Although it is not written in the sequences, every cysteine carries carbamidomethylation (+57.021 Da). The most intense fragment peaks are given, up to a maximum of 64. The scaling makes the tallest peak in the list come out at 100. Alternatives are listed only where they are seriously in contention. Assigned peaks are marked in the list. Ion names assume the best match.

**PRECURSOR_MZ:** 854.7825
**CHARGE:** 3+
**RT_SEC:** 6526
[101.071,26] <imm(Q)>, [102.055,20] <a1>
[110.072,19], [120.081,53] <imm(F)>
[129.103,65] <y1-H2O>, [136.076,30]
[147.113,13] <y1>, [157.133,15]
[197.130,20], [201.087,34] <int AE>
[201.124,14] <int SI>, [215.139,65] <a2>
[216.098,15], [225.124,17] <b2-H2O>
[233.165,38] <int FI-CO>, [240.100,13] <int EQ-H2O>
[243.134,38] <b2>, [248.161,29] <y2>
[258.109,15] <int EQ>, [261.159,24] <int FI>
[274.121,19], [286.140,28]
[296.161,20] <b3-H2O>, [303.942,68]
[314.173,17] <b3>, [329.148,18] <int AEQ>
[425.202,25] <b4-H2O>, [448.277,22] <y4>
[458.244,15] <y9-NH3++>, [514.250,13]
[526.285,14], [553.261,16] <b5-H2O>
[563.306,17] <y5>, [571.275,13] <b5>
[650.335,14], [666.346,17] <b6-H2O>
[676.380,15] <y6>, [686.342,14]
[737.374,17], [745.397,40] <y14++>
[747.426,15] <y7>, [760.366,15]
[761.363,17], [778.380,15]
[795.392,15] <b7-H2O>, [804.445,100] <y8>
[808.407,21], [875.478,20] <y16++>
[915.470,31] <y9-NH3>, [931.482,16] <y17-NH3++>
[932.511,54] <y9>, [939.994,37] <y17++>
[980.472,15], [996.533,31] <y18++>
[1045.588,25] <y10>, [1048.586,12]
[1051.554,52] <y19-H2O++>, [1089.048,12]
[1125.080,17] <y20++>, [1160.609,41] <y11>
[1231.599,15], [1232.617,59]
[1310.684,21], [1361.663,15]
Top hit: ELAEQLEFIKNSDIQGALDSITK
Certainty: 99%
Could also be: none close
Mods: none
Elemental formula: C112H184N28O40
Monoisotopic mass: 2561.3225 Da
Precursor error: +1.3 ppm
Explained intensity: 70%
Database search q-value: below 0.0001
From protein: Laminin subunit beta-1 (Lamb1, P02469)
Position in protein: 1301-1323
Protein's organism: Mus musculus
Residues whose order the peaks leave open: E1-L2, E4-Q5, F8-I9, K10-S12, S20-I21

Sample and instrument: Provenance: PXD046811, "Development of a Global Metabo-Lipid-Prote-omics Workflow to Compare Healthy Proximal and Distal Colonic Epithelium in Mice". Origin (species): Mus musculus. Sample conditions: genotype: wild type; health: healthy. The digestion used trypsin. Peptides were fragmented with HCD and the spectra were recorded on Q Exactive HF-X.